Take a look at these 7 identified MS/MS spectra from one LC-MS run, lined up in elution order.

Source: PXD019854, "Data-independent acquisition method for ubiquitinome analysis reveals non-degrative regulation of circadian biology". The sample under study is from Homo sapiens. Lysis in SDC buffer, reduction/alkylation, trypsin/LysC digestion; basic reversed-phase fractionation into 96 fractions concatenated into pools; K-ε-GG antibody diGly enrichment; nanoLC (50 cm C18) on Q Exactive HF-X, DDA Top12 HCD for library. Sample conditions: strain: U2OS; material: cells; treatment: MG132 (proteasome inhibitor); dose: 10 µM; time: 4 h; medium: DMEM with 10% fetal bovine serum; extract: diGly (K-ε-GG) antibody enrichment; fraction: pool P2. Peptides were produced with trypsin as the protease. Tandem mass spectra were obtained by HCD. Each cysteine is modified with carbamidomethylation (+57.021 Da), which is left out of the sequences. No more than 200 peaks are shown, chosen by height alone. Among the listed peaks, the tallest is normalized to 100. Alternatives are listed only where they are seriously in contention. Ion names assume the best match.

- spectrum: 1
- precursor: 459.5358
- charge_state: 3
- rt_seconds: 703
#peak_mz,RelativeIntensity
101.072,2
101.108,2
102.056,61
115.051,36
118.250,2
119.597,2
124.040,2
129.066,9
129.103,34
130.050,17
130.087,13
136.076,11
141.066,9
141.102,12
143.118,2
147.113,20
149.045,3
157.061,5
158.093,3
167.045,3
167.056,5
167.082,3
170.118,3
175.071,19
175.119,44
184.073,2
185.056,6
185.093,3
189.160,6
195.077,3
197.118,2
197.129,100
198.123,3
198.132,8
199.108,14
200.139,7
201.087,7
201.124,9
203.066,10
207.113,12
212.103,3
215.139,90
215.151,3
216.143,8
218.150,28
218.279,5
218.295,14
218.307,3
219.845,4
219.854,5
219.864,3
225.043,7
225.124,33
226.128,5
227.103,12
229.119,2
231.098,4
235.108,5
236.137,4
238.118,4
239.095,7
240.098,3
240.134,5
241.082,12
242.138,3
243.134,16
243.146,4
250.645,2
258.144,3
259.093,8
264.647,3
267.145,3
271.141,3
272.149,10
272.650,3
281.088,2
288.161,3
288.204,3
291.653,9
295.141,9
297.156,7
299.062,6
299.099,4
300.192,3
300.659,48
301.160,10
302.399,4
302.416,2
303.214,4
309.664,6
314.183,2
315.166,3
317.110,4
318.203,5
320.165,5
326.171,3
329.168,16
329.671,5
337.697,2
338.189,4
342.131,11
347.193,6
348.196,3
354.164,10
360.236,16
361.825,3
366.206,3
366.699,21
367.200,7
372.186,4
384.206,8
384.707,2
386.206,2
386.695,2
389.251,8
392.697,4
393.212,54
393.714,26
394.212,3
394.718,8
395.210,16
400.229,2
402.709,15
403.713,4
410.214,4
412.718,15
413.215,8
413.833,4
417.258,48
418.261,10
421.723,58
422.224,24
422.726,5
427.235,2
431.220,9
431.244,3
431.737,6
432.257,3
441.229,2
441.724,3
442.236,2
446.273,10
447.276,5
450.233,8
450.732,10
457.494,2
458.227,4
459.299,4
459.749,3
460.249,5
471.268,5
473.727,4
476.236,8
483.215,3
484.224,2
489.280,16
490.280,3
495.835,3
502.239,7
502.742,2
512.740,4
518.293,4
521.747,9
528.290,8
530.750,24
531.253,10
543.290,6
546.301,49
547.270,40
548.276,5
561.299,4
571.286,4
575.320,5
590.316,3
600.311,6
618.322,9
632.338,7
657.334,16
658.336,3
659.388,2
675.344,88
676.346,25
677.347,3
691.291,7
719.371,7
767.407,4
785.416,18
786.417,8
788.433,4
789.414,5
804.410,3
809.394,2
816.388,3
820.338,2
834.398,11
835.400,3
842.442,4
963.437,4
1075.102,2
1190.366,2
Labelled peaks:
147.113: y1 +K
389.251: y2 +K(+114.04)
446.273: y3 +G
575.320: y4 +E
288.161: y4++
632.338: y5 +G
719.371: y6 +S
834.398: y7 +D
963.437: y8 +E
530.750: y9++ +P
203.066: b2 +DS
317.110: b3 +N
129.103: y1-H2O
130.087: y1-NH3
816.388: y7-H2O
521.747: y9-H2O++
185.056: b2-H2O
299.099: b3-H2O
175.071: a2
101.108: immonium K
102.056: immonium E
447.276: y3 iso1
531.253: y9++ iso1
835.400: y7 iso1
Peptide call: DSNPEDSGEGK(+114.04)K [strong]
Matched intensity: 14%
Backbone bonds with an ion: 10 of 11
Protein's organism: Homo sapiens

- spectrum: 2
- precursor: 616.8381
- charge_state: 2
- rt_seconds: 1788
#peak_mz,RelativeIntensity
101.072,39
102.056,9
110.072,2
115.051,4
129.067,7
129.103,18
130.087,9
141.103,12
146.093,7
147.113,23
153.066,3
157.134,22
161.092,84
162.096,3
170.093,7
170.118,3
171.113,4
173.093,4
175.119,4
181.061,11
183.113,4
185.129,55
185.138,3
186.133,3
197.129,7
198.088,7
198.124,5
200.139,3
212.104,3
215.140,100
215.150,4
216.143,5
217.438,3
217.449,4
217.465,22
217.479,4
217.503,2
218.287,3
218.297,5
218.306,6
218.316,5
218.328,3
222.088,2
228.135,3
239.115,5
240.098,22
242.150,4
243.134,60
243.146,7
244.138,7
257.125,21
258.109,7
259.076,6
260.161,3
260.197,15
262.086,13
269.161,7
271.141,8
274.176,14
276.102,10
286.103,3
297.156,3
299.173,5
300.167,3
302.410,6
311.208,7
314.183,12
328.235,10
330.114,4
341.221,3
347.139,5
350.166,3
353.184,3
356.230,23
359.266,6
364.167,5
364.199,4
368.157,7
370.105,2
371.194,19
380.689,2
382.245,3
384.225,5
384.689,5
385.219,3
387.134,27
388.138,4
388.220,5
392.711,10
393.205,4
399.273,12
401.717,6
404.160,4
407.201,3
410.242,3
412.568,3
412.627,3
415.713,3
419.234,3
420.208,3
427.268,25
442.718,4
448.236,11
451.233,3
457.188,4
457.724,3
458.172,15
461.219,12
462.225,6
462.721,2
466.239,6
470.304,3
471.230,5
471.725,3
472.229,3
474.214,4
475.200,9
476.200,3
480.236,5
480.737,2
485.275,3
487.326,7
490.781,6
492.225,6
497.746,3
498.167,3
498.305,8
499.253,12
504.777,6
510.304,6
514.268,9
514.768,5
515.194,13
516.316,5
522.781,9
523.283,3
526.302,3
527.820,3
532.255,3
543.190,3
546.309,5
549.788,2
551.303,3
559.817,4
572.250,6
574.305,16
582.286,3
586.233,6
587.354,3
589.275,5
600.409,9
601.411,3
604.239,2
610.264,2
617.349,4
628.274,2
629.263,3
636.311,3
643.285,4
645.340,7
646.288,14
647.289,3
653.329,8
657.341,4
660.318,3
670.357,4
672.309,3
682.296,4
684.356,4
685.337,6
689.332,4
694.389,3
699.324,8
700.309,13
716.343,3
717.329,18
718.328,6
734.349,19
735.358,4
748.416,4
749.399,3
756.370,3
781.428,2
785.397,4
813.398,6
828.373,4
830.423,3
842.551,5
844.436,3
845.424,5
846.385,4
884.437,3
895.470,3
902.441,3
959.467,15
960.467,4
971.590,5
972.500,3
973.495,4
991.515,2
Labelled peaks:
147.113: y1 +K
260.197: y2 +I
359.266: y3 +V
487.326: y4 +Q
600.409: y5 +I
842.551: y6 +K(+114.04)
971.590: y7 +E
559.817: y8++ +M(+15.99)
262.086: b2 +NM(+15.99)
129.103: y1-H2O
130.087: y1-NH3
527.820: y8-CH4SO++
551.303: y8-NH3++
198.088: b2-CH4SO
101.072: immonium Q
102.056: immonium E
601.411: y5 iso1
Peptide call: NM(+15.99)EK(+114.04)IQVIK [strong]
Matched intensity: 11%
Backbone bonds with an ion: 8 of 8
Protein's organism: Homo sapiens

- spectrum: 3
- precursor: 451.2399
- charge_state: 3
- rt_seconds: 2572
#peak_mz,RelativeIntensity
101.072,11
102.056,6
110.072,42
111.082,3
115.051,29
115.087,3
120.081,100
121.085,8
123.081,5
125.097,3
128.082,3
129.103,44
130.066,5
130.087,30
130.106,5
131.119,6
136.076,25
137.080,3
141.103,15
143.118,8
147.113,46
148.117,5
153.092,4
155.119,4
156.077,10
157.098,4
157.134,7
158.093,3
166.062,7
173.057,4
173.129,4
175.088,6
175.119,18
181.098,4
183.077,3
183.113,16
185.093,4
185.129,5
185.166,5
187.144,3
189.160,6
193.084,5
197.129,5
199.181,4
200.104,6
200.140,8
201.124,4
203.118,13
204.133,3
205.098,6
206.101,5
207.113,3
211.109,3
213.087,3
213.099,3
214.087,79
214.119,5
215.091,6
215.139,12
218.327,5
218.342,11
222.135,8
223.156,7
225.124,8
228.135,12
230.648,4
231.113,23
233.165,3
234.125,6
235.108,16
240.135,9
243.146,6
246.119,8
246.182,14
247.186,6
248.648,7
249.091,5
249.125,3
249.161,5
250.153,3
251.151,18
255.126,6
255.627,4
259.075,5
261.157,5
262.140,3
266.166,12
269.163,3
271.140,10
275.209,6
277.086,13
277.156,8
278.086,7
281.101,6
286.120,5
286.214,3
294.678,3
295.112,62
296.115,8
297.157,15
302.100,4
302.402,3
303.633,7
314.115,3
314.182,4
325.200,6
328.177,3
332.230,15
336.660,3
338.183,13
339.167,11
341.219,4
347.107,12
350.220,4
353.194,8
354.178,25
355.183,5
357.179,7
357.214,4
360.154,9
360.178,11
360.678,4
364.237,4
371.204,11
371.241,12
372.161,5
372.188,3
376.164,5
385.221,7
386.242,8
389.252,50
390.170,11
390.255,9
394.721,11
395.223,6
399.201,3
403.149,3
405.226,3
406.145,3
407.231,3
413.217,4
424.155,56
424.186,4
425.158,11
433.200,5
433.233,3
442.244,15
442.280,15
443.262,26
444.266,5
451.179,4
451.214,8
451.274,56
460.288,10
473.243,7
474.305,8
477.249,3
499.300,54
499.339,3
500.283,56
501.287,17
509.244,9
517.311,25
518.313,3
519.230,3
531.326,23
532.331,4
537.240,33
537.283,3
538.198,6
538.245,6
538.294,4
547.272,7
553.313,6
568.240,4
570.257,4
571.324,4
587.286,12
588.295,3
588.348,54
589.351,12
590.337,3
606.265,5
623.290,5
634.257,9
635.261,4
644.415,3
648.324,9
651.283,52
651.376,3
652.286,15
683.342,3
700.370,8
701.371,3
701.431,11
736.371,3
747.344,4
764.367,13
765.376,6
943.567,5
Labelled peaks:
147.113: y1 +K
389.252: y2 +K(+114.04)
517.311: y3 +Q
588.348: y4 +A
294.678: y4++
701.431: y5 +L
295.112: b2 +FM(+15.99)
424.155: b3 +E
537.240: b4 +L
651.283: b5 +N
764.367: b6 +L
129.103: y1-H2O
130.087: y1-NH3
371.241: y2-H2O
499.300: y3-H2O
500.283: y3-NH3
571.324: y4-NH3
231.113: b2-CH4SO
360.154: b3-CH4SO
406.145: b3-H2O
473.243: b4-CH4SO
519.230: b4-H2O
587.286: b5-CH4SO
634.257: b5-NH3
700.370: b6-CH4SO
747.344: b6-NH3
509.244: a4
623.290: a5
736.371: a6
339.167: int. ELN-H2O
341.219: int. LNL
357.179: int. ELN
372.161: int. M(+15.99)EL-H2O
390.170: int. M(+15.99)EL
442.244: int. AQK(+114.04)
101.072: immonium Q
102.056: immonium E
120.081: immonium F
121.085: immonium F iso1
130.106: y1-H2O iso1
148.117: y1 iso1
296.115: b2 iso1
390.255: y2 iso1
425.158: b3 iso1
501.287: y3-NH3 iso1
518.313: y3 iso1
538.245: b4 iso1
588.295: b5-CH4SO iso1
589.351: y4 iso1
635.261: b5-NH3 iso1
652.286: b5 iso1
701.371: b6-CH4SO iso1
765.376: b6 iso1
Peptide call: FM(+15.99)ELNLAQK(+114.04)K [very strong]
Matched intensity: 46%
Backbone bonds with an ion: 8 of 9
Protein's organism: Homo sapiens

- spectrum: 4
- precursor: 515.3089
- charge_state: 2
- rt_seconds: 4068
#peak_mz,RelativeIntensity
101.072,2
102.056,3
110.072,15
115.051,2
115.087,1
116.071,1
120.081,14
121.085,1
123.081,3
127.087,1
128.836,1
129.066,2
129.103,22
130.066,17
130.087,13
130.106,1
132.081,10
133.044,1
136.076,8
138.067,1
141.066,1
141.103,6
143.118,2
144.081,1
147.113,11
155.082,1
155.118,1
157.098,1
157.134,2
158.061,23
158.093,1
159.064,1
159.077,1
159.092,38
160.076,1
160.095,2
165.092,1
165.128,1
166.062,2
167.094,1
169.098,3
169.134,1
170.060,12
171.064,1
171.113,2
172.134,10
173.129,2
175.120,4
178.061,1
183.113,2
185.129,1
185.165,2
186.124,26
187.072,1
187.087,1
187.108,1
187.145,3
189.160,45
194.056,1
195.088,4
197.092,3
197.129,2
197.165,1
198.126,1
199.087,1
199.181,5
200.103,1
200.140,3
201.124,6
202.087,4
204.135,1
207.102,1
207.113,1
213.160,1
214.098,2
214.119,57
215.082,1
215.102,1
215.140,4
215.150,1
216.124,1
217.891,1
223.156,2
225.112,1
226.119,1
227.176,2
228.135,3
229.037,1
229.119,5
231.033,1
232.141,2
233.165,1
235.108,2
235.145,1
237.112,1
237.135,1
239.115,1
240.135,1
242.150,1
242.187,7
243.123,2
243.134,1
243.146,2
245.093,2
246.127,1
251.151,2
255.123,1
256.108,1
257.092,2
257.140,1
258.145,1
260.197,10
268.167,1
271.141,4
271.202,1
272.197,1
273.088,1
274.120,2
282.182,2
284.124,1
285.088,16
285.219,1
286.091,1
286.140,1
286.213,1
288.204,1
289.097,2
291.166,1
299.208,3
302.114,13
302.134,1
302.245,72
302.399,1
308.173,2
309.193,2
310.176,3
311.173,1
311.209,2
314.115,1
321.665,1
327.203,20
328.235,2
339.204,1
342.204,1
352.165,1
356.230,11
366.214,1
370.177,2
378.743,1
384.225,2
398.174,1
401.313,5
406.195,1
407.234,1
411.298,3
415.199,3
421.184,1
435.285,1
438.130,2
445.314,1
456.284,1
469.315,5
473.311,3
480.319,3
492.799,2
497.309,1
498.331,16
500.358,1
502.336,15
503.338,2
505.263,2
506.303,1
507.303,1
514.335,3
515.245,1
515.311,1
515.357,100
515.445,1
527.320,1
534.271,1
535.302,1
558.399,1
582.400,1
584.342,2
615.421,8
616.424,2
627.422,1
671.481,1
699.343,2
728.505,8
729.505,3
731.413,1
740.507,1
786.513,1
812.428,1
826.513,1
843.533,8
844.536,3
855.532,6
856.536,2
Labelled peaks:
147.113: y1 +K
260.197: y2 +L
502.336: y3 +K(+114.04)
615.421: y4 +I
728.505: y5 +L
843.533: y6 +D
302.114: b2 +WD
415.199: b3 +L
129.103: y1-H2O
130.087: y1-NH3
242.187: y2-H2O
826.513: y6-NH3
274.120: a2
506.303: parent-H2O++
515.311: parent++
159.092: immonium W
130.106: y1-H2O iso1
160.095: immonium W iso1
503.338: y3 iso1
616.424: y4 iso1
729.505: y5 iso1
844.536: y6 iso1
Peptide call: WDLIK(+114.04)LK [very strong]
Matched intensity: 19%
Backbone bonds with an ion: 6 of 6
Protein's organism: Homo sapiens

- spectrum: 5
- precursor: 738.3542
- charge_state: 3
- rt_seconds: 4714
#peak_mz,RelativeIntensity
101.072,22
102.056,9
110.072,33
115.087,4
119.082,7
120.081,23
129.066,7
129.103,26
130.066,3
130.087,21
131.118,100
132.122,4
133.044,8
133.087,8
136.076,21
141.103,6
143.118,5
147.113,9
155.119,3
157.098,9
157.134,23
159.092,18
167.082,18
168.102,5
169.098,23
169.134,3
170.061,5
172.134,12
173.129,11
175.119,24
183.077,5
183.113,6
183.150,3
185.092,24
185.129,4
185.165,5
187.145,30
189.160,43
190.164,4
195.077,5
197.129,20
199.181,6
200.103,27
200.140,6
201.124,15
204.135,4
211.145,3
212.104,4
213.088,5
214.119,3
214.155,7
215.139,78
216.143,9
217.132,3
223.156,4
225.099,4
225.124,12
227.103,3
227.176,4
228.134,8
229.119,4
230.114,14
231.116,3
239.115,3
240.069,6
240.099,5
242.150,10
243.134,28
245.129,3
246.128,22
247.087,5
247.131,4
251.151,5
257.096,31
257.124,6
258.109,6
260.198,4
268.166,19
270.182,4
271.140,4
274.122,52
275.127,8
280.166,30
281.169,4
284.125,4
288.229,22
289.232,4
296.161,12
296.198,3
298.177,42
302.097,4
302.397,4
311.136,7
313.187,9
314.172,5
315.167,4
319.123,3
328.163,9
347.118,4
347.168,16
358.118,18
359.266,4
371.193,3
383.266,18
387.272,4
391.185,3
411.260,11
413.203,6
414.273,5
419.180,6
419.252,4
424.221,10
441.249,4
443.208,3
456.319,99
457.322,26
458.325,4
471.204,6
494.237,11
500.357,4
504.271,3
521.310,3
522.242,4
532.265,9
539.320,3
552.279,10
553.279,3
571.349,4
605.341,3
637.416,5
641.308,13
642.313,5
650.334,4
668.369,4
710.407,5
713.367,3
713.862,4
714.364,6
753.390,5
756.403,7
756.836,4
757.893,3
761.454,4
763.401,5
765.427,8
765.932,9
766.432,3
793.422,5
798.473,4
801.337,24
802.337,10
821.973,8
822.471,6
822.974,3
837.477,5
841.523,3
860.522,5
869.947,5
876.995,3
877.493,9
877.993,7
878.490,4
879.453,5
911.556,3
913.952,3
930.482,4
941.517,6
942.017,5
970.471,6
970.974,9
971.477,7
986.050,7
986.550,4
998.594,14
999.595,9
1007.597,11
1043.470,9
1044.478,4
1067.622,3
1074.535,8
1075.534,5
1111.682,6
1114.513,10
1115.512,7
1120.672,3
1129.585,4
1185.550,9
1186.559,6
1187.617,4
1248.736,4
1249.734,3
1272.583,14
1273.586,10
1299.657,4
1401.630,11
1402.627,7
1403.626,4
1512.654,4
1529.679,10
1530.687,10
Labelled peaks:
175.119: y1 +R
347.168: y3 +GD
494.237: y4 +F
641.308: y5 +F
801.337: y6 +C
1043.470: y7 +K(+114.04)
522.242: y7++
1114.513: y8 +A
1185.550: y9 +A
1272.583: y10 +S
1401.630: y11 +E
1529.679: y12 +Q
970.471: y16++
274.122: b2 +LC
1512.654: y12-NH3
756.836: y12-NH3++
246.128: a2
101.072: immonium Q
102.056: immonium E
120.081: immonium F
133.044: immonium C(cam)
247.131: a2 iso1
275.127: b2 iso1
642.313: y5 iso1
802.337: y6 iso1
970.974: y16++ iso1
971.477: y16++ iso2
1044.478: y7 iso1
1115.512: y8 iso1
1186.559: y9 iso1
1273.586: y10 iso1
1402.627: y11 iso1
1403.626: y11 iso2
1530.687: y12 iso1
Peptide call: LCPSLIQESAAK(+114.04)CFFGDR [very strong]
Matched intensity: 20%
Backbone bonds with an ion: 12 of 17
Protein's organism: Homo sapiens

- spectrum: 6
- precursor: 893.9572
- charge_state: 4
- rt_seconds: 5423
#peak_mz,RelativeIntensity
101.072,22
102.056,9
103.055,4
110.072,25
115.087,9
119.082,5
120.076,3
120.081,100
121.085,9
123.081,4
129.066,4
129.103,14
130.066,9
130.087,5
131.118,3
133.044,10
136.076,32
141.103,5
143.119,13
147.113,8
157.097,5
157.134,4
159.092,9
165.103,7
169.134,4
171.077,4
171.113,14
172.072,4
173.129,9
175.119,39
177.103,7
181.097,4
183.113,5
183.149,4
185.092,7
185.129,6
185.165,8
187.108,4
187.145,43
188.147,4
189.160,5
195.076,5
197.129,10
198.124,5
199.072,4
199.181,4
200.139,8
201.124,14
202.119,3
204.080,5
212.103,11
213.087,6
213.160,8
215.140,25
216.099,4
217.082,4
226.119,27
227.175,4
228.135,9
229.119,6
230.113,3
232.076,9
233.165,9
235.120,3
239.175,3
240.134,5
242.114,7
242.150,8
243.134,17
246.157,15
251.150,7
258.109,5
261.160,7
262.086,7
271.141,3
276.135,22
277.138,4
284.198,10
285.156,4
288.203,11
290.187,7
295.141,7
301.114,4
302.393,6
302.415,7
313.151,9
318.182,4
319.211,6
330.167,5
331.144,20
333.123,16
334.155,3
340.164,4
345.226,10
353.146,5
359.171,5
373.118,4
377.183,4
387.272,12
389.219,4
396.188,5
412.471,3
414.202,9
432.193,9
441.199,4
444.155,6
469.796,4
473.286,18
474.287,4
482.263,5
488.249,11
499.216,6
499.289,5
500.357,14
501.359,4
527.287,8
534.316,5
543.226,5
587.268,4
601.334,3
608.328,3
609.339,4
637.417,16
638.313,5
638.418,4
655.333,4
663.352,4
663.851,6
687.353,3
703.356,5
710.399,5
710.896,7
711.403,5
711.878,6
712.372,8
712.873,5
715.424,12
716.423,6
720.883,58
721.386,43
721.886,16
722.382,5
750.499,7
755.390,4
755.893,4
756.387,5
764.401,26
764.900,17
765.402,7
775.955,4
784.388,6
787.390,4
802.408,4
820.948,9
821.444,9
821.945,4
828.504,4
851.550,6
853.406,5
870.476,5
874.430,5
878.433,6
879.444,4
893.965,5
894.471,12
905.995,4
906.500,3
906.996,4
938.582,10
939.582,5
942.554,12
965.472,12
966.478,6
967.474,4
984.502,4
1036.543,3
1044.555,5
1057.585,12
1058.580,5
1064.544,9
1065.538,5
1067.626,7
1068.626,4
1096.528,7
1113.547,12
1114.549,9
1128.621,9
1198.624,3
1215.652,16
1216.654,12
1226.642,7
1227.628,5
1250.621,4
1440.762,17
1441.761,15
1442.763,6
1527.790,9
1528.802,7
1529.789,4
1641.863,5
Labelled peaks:
175.119: y1 +R
246.157: y2 +A
345.226: y3 +V
473.286: y4 +Q
715.424: y5 +K(+114.04)
828.504: y6 +L
942.554: y7 +N
1057.585: y8 +D
1128.621: y9 +A
1215.652: y10 +S
608.328: y10++
1440.762: y12 +PQ
720.883: y12++
1527.790: y13 +S
764.401: y13++
820.948: y14++ +L
870.476: y15++ +V
905.995: y16++ +A
1036.543: y18++ +TC
243.134: b2 +LE
414.202: b4 +GN
527.287: b5 +I
655.333: b6 +Q
784.388: b7 +E
984.502: b9 +SL
1113.547: b10 +E
1226.642: b11 +L
1198.624: y10-NH3
663.352: y11-H2O++
663.851: y11-NH3++
711.878: y12-H2O++
712.372: y12-NH3++
755.390: y13-H2O++
396.188: b4-H2O
638.313: b6-NH3
853.406: b8-H2O
1096.528: b10-NH3
215.140: a2
499.289: a5
893.965: parent++++
143.119: int. AV-CO
157.097: int. SP-CO
171.113: int. AV
172.072: int. GN
173.129: int. SL-CO
183.113: int. SL-H2O
185.092: int. SP
185.165: int. VL-CO
198.124: int. PQ-CO
199.072: int. ES-H2O
200.139: int. NI-CO
201.124: int. SL
202.119: int. QT-CO
204.080: int. CA-CO
212.103: int. QT-H2O
213.160: int. VL
216.099: int. QS
217.082: int. ES
226.119: int. PQ
228.135: int. NI
230.113: int. QT
232.076: int. CA
233.165: int. LF-CO
242.150: int. IQ
258.109: int. QE
261.160: int. LF
262.086: int. TC
276.135: int. FQ
284.198: int. AVL
285.156: int. GNI
295.141: int. SPQ-H2O
301.114: int. EGN
313.151: int. SPQ
330.167: int. ESL
331.144: int. CAV
333.123: int. TCA
359.171: int. FQT-H2O
377.183: int. FQT
389.219: int. LFQ
432.193: int. TCAV
499.216: int. PQSAD
101.072: immonium Q
102.056: immonium E
120.081: immonium F
133.044: immonium C(cam)
121.085: immonium F iso1
277.138: int. FQ iso1
474.287: y4 iso1
712.873: y12-NH3++ iso1
716.423: y5 iso1
721.386: y12++ iso1
721.886: y12++ iso2
722.382: y12++ iso3
755.893: y13-H2O++ iso1
764.900: y13++ iso1
765.402: y13++ iso2
821.444: y14++ iso1
821.945: y14++ iso2
906.500: y16++ iso1
906.996: y16++ iso2
1058.580: y8 iso1
1114.549: b10 iso1
1216.654: y10 iso1
1441.761: y12 iso1
1442.763: y12 iso2
1528.802: y13 iso1
Peptide call: LEGNIQESLELFQTCAVLSPQSADNLK(+114.04)QVAR [very strong]
Matched intensity: 64%
Backbone bonds with an ion: 24 of 30
Protein's organism: Homo sapiens

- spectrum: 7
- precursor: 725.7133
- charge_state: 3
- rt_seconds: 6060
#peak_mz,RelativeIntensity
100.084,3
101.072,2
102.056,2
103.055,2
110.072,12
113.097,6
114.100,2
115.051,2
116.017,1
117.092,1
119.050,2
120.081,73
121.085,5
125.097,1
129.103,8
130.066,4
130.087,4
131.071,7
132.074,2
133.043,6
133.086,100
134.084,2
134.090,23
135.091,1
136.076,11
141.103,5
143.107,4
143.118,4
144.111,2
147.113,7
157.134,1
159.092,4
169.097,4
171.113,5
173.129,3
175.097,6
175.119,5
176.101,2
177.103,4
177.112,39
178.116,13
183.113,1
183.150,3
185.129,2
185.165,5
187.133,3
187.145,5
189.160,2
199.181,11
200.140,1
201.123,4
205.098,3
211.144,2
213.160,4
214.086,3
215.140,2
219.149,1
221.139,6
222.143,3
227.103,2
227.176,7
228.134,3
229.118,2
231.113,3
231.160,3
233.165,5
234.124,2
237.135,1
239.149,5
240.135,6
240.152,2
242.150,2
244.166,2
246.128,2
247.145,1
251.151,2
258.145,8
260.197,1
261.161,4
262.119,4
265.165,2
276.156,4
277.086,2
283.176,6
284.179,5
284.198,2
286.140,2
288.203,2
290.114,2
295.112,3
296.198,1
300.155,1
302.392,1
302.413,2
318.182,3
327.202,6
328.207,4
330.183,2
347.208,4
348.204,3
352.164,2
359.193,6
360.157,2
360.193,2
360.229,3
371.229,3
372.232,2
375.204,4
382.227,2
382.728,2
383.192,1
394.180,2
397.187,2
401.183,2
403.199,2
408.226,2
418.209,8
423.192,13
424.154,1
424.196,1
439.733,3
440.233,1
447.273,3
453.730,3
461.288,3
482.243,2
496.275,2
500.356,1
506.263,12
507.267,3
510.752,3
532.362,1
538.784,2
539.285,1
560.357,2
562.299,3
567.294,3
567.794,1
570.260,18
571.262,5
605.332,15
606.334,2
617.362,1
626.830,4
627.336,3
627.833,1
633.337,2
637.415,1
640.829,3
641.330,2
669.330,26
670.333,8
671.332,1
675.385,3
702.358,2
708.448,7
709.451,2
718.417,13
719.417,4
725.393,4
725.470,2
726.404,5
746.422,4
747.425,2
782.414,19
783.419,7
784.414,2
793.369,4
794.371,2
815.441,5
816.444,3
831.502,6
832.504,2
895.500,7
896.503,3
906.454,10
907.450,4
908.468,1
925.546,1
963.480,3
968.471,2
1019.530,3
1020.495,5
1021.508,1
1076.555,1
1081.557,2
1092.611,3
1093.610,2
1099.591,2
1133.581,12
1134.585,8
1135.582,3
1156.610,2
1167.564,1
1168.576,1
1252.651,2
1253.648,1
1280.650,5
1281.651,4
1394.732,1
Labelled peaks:
147.113: y1 +K
276.156: y2 +E
423.192: y3 +M(+15.99)
570.260: y4 +F
669.330: y5 +V
782.414: y6 +I
895.500: y7 +L
1099.591: y9 +GF
1156.610: y10 +G
211.144: b2 +IP
461.288: b4 +LH
560.357: b5 +V
675.385: b6 +D
746.422: b7 +A
906.454: b8 +C
453.730: b8++
1019.530: b9 +L
1076.555: b10 +G
538.784: b10++
1133.581: b11 +G
567.294: b11++
1280.650: b12 +F
640.829: b12++
129.103: y1-H2O
130.087: y1-NH3
258.145: y2-H2O
359.193: y3-CH4SO
506.263: y4-CH4SO
605.332: y5-CH4SO
718.417: y6-CH4SO
831.502: y7-CH4SO
1092.611: y10-CH4SO
183.150: a2
532.362: a5
1252.651: a12
228.134: int. LGG
262.119: int. GGF
286.140: int. VDA
318.182: int. GFL
348.204: int. PLH
352.164: int. HVD
360.229: int. IVF
375.204: int. LGGF
394.180: int. VFM(+15.99)
424.154: int. FM(+15.99)E
447.273: int. PLHV
507.267: int. IVFM(+15.99)
562.299: int. PLHVD
633.337: int. PLHVDA
102.056: immonium E
110.072: immonium H
120.081: immonium F
133.043: immonium C(cam)
121.085: immonium F iso1
360.193: y3-CH4SO iso1
424.196: y3 iso1
539.285: b10++ iso1
567.794: b11++ iso1
571.262: y4 iso1
606.334: y5-CH4SO iso1
641.330: b12++ iso1
670.333: y5 iso1
671.332: y5 iso2
719.417: y6-CH4SO iso1
747.425: b7 iso1
783.419: y6 iso1
832.504: y7-CH4SO iso1
896.503: y7 iso1
907.450: b8 iso1
1093.610: y10-CH4SO iso1
1134.585: b11 iso1
1135.582: b11 iso2
1253.648: a12 iso1
1281.651: b12 iso1
Peptide call: IPLHVDACLGGFLIVFM(+15.99)EK [strong]
Matched intensity: 45%
Backbone bonds with an ion: 16 of 18
Protein's organism: Homo sapiens